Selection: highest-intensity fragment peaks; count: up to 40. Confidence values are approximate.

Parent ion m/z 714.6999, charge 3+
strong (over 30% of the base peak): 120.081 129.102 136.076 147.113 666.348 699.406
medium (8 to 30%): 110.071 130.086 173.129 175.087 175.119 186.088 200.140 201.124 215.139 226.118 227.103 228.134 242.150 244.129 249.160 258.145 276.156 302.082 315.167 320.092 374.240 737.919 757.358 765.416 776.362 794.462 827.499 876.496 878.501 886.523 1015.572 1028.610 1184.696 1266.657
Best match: no confident match
Observed mass: 2141.078 Da

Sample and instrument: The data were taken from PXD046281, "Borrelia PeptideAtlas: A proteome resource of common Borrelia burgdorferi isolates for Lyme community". Source species: Borreliella burgdorferi. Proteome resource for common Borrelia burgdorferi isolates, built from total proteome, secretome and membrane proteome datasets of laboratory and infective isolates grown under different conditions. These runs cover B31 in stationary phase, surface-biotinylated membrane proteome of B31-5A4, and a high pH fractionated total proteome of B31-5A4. Conditions of this sample: run type: fraction series; strain: B31-5A4; extract: total proteome, high pH reversed-phase fractionation; fraction: fraction 12.